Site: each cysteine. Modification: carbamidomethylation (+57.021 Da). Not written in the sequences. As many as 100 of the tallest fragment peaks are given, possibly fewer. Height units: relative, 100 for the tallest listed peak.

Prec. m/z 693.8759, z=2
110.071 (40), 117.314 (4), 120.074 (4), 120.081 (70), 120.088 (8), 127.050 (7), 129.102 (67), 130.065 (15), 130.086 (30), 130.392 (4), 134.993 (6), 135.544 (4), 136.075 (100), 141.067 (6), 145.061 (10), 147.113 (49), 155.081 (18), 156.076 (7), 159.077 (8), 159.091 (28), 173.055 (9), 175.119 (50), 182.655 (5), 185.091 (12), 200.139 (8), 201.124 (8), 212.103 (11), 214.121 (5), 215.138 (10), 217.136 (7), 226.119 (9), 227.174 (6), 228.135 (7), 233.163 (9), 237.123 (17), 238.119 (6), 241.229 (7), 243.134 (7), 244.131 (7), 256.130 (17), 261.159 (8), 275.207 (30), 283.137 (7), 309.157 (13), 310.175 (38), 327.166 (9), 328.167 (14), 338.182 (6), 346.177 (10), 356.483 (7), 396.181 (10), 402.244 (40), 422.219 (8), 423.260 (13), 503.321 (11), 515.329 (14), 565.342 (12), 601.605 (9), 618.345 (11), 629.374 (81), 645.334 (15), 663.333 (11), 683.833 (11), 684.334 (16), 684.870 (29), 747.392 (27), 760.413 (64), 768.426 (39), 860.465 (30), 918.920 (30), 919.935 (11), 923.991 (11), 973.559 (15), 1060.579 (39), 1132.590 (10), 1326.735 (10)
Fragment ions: y1 +K = 147.113; y2 +K = 275.207; y4 +ID = 503.321; y5 +D = 618.345; y6 +E = 747.392; y7 +I = 860.465; y8 +L = 973.559; y9 +S = 1060.579; b2 +PG = 155.081; b3 +T = 256.130; b4 +A = 327.166; y1-H2O = 129.102; y1-NH3 = 130.086; y7-NH3(2+) = 422.219; b3-H2O = 238.119; b4-H2O = 309.157; b5-H2O = 396.181; a3 = 228.135; precursor-H2O(2+) = 684.870
Peptide candidates:
1. PGTASLIEDIDKK: 99%
Mods: none; Elemental formula: C60H103N15O22; Monoisotopic mass: 1385.7402 Da; Explained intensity: 30%; Cleavages seen: 10 of 12; Protein match: U6 snRNA-associated Sm-like protein LSm1 (LSM1, O15116); Location: 5-17; Protein's organism: Homo sapiens; Order not fixed by the main ion series: P1-G2, I10-D11

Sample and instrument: This sample is of Homo sapiens origin. The peptide ions were fragmented by HCD.